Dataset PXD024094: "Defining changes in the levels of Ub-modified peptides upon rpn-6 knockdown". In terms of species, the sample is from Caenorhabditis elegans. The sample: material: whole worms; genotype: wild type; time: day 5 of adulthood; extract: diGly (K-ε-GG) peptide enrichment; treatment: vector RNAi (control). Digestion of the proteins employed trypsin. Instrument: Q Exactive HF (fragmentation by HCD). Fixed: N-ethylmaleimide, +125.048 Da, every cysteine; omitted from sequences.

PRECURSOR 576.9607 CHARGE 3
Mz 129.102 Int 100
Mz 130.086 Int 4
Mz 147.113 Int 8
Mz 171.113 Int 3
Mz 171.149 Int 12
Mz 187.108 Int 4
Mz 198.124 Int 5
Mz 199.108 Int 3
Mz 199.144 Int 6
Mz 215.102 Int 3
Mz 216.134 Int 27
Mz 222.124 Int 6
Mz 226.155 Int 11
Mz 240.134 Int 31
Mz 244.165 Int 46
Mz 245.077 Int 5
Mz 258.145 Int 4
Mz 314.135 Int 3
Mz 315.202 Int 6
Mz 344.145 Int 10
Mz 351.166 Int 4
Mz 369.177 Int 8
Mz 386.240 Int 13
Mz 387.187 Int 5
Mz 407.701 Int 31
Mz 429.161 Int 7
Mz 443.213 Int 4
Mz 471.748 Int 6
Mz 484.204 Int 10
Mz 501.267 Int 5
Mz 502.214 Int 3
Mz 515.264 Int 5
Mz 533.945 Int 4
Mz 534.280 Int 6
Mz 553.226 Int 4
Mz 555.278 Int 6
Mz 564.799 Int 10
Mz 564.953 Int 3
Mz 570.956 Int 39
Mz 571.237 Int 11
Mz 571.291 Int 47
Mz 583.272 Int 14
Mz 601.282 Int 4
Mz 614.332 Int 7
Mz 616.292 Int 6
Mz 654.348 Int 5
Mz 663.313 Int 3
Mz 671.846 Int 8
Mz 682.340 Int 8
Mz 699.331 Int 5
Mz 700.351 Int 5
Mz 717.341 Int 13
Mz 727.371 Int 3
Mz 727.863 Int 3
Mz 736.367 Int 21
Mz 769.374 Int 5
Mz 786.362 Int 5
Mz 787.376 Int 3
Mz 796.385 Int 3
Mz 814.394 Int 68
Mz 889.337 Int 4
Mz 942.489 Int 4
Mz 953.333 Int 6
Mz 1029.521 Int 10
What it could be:
1) EKEDVVSKPTDDAAPK, 99%
Modified residues: none
Elemental formula: C73H121N19O29
Theoretical neutral mass: 1727.8578 Da
Precursor error: +1.5 ppm
Measured neutral mass: 1727.860 Da
Peptide ends: one end was not made by the enzyme
Assigned peaks:
ion	m/z
y_1-H2O+	129.102
y_1-NH3+	130.086
y_1+	147.113
int. PT-CO	171.113
int. VV-CO	171.149
int. VS	187.108
int. SK-H2O	198.124
int. PT	199.108
int. VV	199.144
int. DV	215.102
int. SK	216.134
y_2-H2O+	226.155
b_2-H2O+	240.134
y_2+	244.165
int. ED	245.077
b_2+	258.145
int. PTD	314.135
y_3+	315.202
int. EDV	344.145
b_3-H2O+	369.177
y_4+	386.240
b_3+	387.187
y_8++	407.701
int. PTDD	429.161
int. EDVV	443.213
y_9++	471.748
b_4-H2O+	484.204
y_5+	501.267
b_4+	502.214
y_10++	515.264
y_15+++	533.945
y_15+++ isotope	534.280
y_11++	564.799
parent-H2O+++	570.956
int. PTDDAA	571.237
parent-H2O+++ isotope	571.291
b_5-H2O+	583.272
b_5+	601.282
y_12++	614.332
y_6+	616.292
b_12-H2O++	663.313
y_13++	671.846
b_6-H2O+	682.340
y_7-H2O+	699.331
b_6+	700.351
y_7+	717.341
y_14++	736.367
b_7-H2O+	769.374
b_7+	787.376
y_8-H2O+	796.385
y_8+	814.394
y_9+	942.489
y_10+	1029.521